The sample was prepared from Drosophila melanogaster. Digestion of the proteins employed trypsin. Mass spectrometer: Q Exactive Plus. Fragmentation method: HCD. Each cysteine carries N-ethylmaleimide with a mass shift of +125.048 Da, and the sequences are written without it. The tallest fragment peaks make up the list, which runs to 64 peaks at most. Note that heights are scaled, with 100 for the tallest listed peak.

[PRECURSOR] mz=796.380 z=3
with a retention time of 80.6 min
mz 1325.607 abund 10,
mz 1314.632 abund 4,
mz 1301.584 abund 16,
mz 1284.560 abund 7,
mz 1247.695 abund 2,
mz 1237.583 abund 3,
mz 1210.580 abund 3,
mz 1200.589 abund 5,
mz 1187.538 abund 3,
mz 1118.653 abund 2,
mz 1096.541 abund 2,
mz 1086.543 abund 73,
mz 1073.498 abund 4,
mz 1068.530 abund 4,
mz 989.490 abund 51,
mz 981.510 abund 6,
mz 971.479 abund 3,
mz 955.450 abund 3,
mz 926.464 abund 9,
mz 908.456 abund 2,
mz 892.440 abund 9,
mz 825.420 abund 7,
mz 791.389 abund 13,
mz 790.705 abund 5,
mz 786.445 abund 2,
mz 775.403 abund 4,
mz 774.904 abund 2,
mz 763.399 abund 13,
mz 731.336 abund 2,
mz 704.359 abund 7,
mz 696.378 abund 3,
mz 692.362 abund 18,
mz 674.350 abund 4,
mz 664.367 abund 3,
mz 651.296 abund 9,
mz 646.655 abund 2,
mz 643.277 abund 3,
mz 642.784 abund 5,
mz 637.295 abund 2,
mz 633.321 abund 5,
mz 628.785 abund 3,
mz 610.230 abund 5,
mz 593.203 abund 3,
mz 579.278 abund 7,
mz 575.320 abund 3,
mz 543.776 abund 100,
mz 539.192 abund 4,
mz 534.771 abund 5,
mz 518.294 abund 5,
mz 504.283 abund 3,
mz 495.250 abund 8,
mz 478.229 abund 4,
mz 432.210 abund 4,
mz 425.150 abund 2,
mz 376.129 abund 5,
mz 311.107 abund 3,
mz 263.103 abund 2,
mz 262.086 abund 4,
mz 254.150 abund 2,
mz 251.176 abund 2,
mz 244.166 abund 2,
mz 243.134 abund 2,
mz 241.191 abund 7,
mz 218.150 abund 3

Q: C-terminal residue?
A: L/I, leucine or isoleucine.

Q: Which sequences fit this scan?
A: TSKDFIAYM[Oxidation]NNPPTSADRTEL 0.99

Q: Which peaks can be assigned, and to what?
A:
243.134,y2-18
262.086,int(M[Oxidation]N)
263.103,int(DF)
311.107,int(YM[Oxidation])
376.129,int(M[Oxidation]NN)
425.150,int(YM[Oxidation]N)
432.210,b4
478.229,int(SKDF)
495.250,y9^2
504.283,int(KDFI)
518.294,y4
534.771,y10-18^2
539.192,int(YM[Oxidation]NN)
543.776,y10^2
579.278,b5
633.321,y5
642.784,b11-17^2
651.296,b11^2
664.367,a6
674.350,b6-18
692.362,b6
704.359,y6
731.336,y13^2
763.399,b7
790.705,prec-17^3
791.389,y7
892.440,y8
908.456,b8-18
926.464,b8
971.479,y9-18
989.490,y9
1068.530,y10-18
1073.498,b9
1086.543,y10
1187.538,b10
1200.589,y11
1237.583,b11-64
1284.560,b11-17
1301.584,b11
1314.632,y12